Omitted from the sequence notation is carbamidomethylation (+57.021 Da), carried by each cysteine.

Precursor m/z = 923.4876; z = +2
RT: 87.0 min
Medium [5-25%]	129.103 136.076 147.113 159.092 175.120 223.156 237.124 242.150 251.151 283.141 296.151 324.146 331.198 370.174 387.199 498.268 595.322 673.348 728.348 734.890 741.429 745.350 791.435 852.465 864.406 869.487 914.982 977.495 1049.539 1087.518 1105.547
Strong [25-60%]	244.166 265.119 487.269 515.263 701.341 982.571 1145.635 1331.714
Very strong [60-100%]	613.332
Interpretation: TYLHWYLQKPGQSPK [99%]
Modified residues: none | Calculated monoisotopic mass: 1844.9574 Da | Precursor error: +1.8 ppm | Backbone bonds with an ion: 11 of 14 | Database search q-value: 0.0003 | Neutral mass: 1844.961 Da | Order not shown by the fragments: T1-Y2, P10-Q12
Peaks accounted for: 129.103 is y1-H2O; 136.076 is imm(Y); 147.113 is y1; 159.092 is imm(W); 223.156 is LH-CO internal; 237.124 is a2; 242.150 is LQ internal; 244.166 is y2; 251.151 is LH internal; 265.119 is b2; 283.141 is PGQ internal; 296.151 is HW-CO internal; 324.146 is HW internal; 331.198 is y3; 370.174 is PGQS internal; 487.269 is a4; 498.268 is y5-H2O; 515.263 is b4; 595.322 is y6-H2O; 613.332 is y6; 673.348 is a5; 701.341 is b5; 734.890 is y12^2+; 741.429 is y7; 791.435 is y13^2+; 852.465 is y8-NH3; 864.406 is b6; 869.487 is y8; 914.982 is p-NH3^2+; 977.495 is b7; 982.571 is y9; 1105.547 is b8; 1145.635 is y10; 1331.714 is y11

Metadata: Proteins were subjected to digestion with trypsin. Measured on Q Exactive HF (HCD).